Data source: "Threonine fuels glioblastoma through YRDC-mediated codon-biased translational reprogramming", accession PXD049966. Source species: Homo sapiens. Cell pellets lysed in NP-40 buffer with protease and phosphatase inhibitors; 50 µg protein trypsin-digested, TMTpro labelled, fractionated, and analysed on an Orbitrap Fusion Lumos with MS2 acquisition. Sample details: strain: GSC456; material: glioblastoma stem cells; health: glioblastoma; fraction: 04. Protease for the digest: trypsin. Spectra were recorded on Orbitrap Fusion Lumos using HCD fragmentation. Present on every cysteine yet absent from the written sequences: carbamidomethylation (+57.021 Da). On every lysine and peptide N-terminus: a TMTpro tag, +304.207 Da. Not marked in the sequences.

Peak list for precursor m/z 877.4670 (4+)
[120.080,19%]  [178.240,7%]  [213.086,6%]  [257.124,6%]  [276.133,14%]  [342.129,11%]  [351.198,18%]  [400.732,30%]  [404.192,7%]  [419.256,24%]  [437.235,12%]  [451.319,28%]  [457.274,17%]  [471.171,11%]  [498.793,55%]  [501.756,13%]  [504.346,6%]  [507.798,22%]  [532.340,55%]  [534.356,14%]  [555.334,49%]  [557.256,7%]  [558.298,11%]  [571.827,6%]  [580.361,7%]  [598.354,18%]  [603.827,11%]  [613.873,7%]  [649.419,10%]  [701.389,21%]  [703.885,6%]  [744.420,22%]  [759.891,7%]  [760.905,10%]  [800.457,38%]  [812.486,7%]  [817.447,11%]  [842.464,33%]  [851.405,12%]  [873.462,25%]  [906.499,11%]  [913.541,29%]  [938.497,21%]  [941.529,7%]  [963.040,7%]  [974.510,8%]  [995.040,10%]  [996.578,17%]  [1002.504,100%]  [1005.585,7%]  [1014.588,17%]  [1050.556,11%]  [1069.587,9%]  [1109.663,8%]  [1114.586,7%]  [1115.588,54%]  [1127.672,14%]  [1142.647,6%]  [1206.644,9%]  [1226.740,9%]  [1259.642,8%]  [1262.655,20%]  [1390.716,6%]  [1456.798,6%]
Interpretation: NLPDEEIFQQLNQLNSLHQETIM[Oxidation]K
Match confidence: 99%
Modifications: oxidation on M23
Chemical formula: C141[13C]14H250N36[15N]4O49S
Calculated monoisotopic mass: 3505.8372 Da
Precursor mass error: +0.5 ppm
Share of listed intensity explained: 56%
Cleavages seen: 19 of 23
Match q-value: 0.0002
From protein: COMM domain-containing protein 8 (COMMD8, Q9NX08)
Protein positions: 69-92
Taxon: Homo sapiens
Order not fixed by the main ion series: P3-D4, N12-Q13, S16-L17, T21-I22
Peak assignments:
[120.080,19%][imm F]  [178.240,7%][unassigned]  [213.086,6%][int PD]  [257.124,6%][int QQ]  [276.133,14%][int FQ]  [342.129,11%][int PDE]  [351.198,18%][unassigned]  [400.732,30%][unassigned]  [404.192,7%][int FQQ]  [419.256,24%][b1+]  [437.235,12%][unassigned]  [451.319,28%][y1+]  [457.274,17%][unassigned]  [471.171,11%][int PDEE]  [498.793,55%][unassigned]  [501.756,13%][unassigned]  [504.346,6%][a2+]  [507.798,22%][unassigned]  [532.340,55%][b2+]  [534.356,14%][y2-CH4SO+]  [555.334,49%][unassigned]  [557.256,7%][unassigned]  [558.298,11%][unassigned]  [571.827,6%][y7-CH4SO++]  [580.361,7%][unassigned]  [598.354,18%][y2+]  [603.827,11%][y7++]  [613.873,7%][unassigned]  [649.419,10%][unassigned]  [701.389,21%][unassigned]  [703.885,6%][y9++]  [744.420,22%][b4+]  [759.891,7%][unassigned]  [760.905,10%][y10++]  [800.457,38%][unassigned]  [812.486,7%][y4+]  [817.447,11%][y11++]  [842.464,33%][unassigned]  [851.405,12%][unassigned]  [873.462,25%][b5+]  [906.499,11%][y13-CH4SO++]  [913.541,29%][unassigned]  [938.497,21%][y13++]  [941.529,7%][y5+]  [963.040,7%][y14-CH4SO++]  [974.510,8%][a6+]  [995.040,10%][y14++]  [996.578,17%][unassigned]  [1002.504,100%][b6+]  [1005.585,7%][y6-CH4SO+]  [1014.588,17%][unassigned]  [1050.556,11%][y15-NH3++]  [1069.587,9%][y6+]  [1109.663,8%][unassigned]  [1114.586,7%][y16-NH3++]  [1115.588,54%][b7+]  [1127.672,14%][unassigned]  [1142.647,6%][y7-CH4SO+]  [1206.644,9%][y7+]  [1226.740,9%][unassigned]  [1259.642,8%][unassigned]  [1262.655,20%][b8+]  [1390.716,6%][b9+]  [1456.798,6%][y10-CH4SO+]